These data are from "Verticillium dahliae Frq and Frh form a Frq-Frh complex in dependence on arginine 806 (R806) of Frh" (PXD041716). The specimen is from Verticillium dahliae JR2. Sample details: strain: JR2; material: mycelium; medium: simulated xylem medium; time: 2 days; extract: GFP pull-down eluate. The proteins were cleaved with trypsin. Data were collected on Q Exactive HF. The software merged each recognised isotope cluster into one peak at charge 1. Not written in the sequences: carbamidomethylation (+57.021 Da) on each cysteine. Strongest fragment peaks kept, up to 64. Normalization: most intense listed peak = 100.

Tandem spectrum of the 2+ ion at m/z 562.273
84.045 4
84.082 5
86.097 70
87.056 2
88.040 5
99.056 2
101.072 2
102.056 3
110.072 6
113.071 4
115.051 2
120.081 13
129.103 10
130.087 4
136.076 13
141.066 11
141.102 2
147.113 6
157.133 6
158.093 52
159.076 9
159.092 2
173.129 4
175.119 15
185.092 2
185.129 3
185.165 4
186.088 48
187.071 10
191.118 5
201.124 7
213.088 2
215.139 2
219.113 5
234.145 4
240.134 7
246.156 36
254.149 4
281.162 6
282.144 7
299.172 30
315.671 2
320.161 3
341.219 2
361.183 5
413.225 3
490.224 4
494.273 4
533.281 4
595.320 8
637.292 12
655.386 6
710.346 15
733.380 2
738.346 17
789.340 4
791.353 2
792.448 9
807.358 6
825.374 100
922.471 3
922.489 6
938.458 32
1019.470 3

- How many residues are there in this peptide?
  Residue count: 10.

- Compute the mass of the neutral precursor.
  It comes to 1122.531 Da, via (m/z − 1.00728) × 2.

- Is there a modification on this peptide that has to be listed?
  No modification to report.

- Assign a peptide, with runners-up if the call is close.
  {"NAISTFEDAR": "near certain"}

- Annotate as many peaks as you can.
  84.045 [imm. E-18] | 86.097 [imm. L/I] | 87.056 [a1] | 88.040 [imm. D] | 102.056 [imm. E] | 120.081 [imm. F] | 157.133 [int. AI-28] | 158.093 [a2] | 159.076 [int. DA-28] | 173.129 [int. IS-28] | 175.119 [y1] | 185.129 [int. AI] | 186.088 [b2] | 187.071 [int. DA] | 201.124 [int. IS] | 246.156 [y2] | 281.162 [b3-18] | 282.144 [b3-17] | 299.172 [b3] | 361.183 [y3] | 490.224 [y4] | 637.292 [y5] | 738.346 [y6] | 807.358 [y7-18] | 825.374 [y7] | 938.458 [y8]